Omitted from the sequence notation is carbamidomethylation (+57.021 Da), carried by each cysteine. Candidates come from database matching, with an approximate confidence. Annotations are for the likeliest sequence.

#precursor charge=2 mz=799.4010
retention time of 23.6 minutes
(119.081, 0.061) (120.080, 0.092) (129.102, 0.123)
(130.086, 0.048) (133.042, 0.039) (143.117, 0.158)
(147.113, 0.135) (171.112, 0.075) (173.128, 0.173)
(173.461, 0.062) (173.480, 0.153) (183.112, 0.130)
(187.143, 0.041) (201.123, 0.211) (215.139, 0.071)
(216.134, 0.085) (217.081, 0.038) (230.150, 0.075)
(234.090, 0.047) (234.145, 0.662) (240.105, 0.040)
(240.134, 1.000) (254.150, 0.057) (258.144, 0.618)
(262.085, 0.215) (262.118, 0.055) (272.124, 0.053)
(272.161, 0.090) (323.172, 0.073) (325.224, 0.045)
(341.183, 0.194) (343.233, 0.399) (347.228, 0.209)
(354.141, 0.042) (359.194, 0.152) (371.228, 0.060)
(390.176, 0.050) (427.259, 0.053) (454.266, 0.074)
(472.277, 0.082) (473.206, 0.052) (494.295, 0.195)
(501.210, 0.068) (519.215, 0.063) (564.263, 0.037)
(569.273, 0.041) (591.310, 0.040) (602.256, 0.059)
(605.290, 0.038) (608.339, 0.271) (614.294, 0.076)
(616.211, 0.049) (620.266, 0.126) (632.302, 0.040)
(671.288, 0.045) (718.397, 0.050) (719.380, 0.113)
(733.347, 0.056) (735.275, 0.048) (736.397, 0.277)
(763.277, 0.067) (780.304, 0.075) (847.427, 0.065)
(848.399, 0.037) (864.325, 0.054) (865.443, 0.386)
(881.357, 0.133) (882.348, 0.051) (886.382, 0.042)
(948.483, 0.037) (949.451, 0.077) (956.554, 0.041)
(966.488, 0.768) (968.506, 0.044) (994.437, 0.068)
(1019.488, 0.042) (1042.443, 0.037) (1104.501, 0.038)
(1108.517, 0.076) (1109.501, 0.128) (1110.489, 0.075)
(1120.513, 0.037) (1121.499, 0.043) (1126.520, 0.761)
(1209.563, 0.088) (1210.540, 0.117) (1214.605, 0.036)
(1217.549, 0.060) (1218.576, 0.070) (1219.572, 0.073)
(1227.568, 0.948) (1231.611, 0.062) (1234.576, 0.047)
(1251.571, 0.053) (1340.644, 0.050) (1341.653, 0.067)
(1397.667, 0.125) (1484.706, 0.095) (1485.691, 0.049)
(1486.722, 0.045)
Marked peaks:
147.113	y1 +K
234.145	y2 +S
347.228	y3 +I
494.295	y4 +F
608.339	y5 +N
736.397	y6 +Q
865.443	y7 +E
966.488	y8 +T
1126.520	y9 +C
1227.568	y10 +T
614.294	y10^2+
1340.644	y11 +L
1397.667	y12 +G
1484.706	y13 +S
201.123	b2 +LS
258.144	b3 +G
371.228	b4 +L
472.277	b5 +T
632.302	b6 +C
733.347	b7 +T
1104.501	b10 +EQN
1251.571	b11 +F
129.102	y1-H2O
130.086	y1-NH3
216.134	y2-H2O
591.310	y5-NH3
719.380	y6-NH3
847.427	y7-H2O
948.483	y8-H2O
1108.517	y9-H2O
1109.501	y9-NH3
1209.563	y10-H2O
1210.540	y10-NH3
183.112	b2-H2O
240.134	b3-H2O
454.266	b5-H2O
173.128	a2
230.150	a3
343.233	a4
143.117	int GL-CO
171.112	int GL
187.143	int LT-CO
215.139	int LT
234.090	int TC-CO
254.150	int GLT-H2O
262.085	int TC
262.118	int NF
272.161	int GLT
359.194	int SGLT
390.176	int QNF
519.215	int EQNF
120.080	imm F
133.042	imm C(cam)
1341.653	y11 iso1
First choice: LSGLTCTEQNFISK
Reliability: 99%
Alternatives: none
Modified residues: only the fixed ones
Chemical formula: C68H112N18O24S
Calculated mass: 1596.7818 Da
Precursor error: +3.6 ppm
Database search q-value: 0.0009
Protein: S-formylglutathione hydrolase (Esd, Q9R0P3)
Protein positions: 51-64
Measured neutral mass: 1596.787 Da

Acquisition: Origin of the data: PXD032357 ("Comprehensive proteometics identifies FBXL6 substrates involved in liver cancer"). The sample derives from Mus musculus. Sample details: material: liver tissue; health: normal tissue. Proteolytic enzyme: trypsin. The fragmentation method was HCD, and the measurements were made on Orbitrap Fusion.